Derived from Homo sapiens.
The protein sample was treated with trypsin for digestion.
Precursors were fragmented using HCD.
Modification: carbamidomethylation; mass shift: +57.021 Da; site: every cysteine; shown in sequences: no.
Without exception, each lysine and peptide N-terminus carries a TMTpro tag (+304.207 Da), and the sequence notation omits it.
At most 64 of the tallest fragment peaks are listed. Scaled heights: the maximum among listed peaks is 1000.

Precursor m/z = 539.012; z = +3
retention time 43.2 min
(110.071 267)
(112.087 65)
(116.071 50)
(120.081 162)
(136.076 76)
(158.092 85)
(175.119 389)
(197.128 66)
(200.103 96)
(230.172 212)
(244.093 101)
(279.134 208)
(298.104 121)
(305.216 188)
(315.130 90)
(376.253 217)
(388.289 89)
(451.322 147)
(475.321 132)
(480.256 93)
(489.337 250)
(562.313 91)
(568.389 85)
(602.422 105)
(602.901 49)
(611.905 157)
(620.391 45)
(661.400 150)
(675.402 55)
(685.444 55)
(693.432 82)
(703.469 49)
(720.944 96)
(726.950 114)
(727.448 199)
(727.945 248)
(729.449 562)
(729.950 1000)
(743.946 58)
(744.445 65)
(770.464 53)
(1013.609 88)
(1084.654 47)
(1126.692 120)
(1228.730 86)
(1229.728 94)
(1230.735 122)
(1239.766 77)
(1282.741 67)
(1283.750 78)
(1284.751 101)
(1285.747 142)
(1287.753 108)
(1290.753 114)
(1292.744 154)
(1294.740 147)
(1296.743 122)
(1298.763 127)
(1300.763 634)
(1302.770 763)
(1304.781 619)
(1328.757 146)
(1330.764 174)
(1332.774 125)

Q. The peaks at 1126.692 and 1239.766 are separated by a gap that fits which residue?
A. The difference is 113.074, which corresponds to leucine or isoleucine (L/I), residue mass 113.084.

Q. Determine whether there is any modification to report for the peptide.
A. No, none.

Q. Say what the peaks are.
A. 175.12 = y1, 480.26 = y4, 1013.61 = y6, 1126.69 = y7, 1239.77 = y8, 620.39 = y8^2, 376.25 = b1, 489.34 = b2, 602.42 = b3, 703.47 = b4, 568.39 = b5^2, 611.91 = b6^2, 685.44 = b7^2, 158.09 = y1-17, 602.90 = b6-18^2, 112.09 = immonium R-17, 120.08 = immonium F, 305.22 = whole tag

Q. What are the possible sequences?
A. AIITKSFAR
Reliability: 0.99
Could also be: none close

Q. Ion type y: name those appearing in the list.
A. y1, y4, y6, y7 and y8.